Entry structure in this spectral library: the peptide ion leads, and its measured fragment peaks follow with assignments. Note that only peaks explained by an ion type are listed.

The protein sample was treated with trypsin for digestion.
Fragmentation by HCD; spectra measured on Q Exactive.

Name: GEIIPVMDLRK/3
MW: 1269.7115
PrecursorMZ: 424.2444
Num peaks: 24
102.055 300 Imm-E
104.053 74 Imm-M
129.102 90 y1-18
130.086 40 y1-17
147.113 75 y1
159.076 741 a2
169.133 794 internal PV-28
183.149 42 internal IP-28
187.071 527 b2
197.128 417 internal PV
199.180 516 internal II-28
211.144 63 internal IP
227.175 94 internal II
272.160 30 a3
300.155 123 b3
381.220 51 y6(2+)
416.298 463 y3
429.747 999 y7(2+)
443.195 59 internal PVMD
486.289 56 y8(2+)
531.324 159 y4
662.365 528 y5
761.434 287 y6
858.485 427 y7
Estimated confidence: 99%

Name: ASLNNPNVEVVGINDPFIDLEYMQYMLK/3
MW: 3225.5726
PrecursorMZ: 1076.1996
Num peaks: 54
228.134 134 internal LN
229.118 170 internal VE
230.077 131 internal ND
245.128 639 internal PF
254.149 148 b3-18
260.106 131 internal MQ
260.196 333 y2
285.155 97 internal GIN
295.111 157 internal YM
311.171 266 internal PNV
343.161 112 internal NVE
358.160 156 internal DLE
358.212 178 internal PFI
360.155 197 internal DPF
386.202 114 b4
391.237 401 y3
400.182 253 internal GIND
423.167 353 internal YMQ
440.213 389 internal PNVE
473.239 690 internal DPFI
483.219 285 b5-17
500.246 427 b5
521.224 107 internal DLEY
539.285 287 internal PNVEV
554.299 583 y4
586.323 98 internal PFIDL
638.351 152 internal PNVEVV
665.335 137 y5-17
682.358 344 y5
715.366 139 internal PFIDLE
793.383 406 b8-17
810.409 356 b8
813.399 422 y6
845.916 133 y13(2+)
922.423 203 b9-17
939.450 270 b9
976.462 660 y7
1020.510 105 b10-18
1021.496 250 b10-17
1038.523 389 b10
1105.505 565 y8
1120.566 173 b11-17
1137.597 218 b11
1194.610 149 b12
1218.589 443 y9
1333.616 999 y10
1446.700 406 y11
1536.764 114 b15
1593.766 121 y12
1594.769 151 y12 isotope
1690.820 548 y13
1691.823 631 y13 isotope
1805.854 96 y14
1919.889 138 y15
Estimated confidence: 99%

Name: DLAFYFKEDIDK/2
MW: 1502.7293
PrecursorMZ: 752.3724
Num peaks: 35
120.081 278 Imm-F
129.102 296 y1-18
130.086 159 y1-17
136.076 259 Imm-Y
147.113 239 y1
185.128 38 internal LA
191.118 114 internal AF-28
201.123 999 a2
219.113 78 internal AF
229.118 895 b2
244.129 104 y2-18
262.140 250 y2
276.171 85 internal FK
283.144 146 internal FY-28
300.155 628 b3
311.139 62 internal FY
373.172 43 internal KED
375.224 98 y3
382.177 53 internal AFY
447.225 79 b4
486.256 37 internal KEDI
490.249 73 y4
520.242 46 internal FKED
529.265 53 y8(2+)
601.283 82 y5-18
602.797 119 y9(2+)
619.293 129 y5
638.316 87 y10(2+)
747.389 158 y6
894.459 244 y7
1014.487 39 b8
1057.521 276 y8
1129.521 69 b9
1204.589 167 y9
1275.626 95 y10
Estimated confidence: 99%

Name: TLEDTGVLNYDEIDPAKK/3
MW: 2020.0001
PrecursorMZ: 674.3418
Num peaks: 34
147.113 61 y1
187.144 999 a2
199.071 42 internal DT-18
200.139 50 internal AK
201.124 65 internal ID-28
213.087 55 internal DP
215.139 245 b2
217.082 60 internal DT
228.134 67 internal LN
229.118 44 internal ID
243.134 39 internal LE
245.077 51 internal ED
256.093 39 internal DTG-18
258.145 65 internal TGV
270.181 51 internal GVL
274.103 46 internal DTG
275.208 54 y2
284.124 39 internal DPA
297.192 97 internal PAK
373.172 47 internal DTGV
384.224 49 internal GVLN
403.145 50 internal EDTG
443.297 508 y4
490.263 48 internal VLNY
558.324 68 y5
653.336 42 y11(2+)
671.412 61 y6
800.452 75 y7
915.479 103 y8
1078.545 110 y9
1175.564 34 y10-17
1192.585 167 y10
1305.669 121 y11
1306.668 137 y11 isotope
Estimated confidence: 99%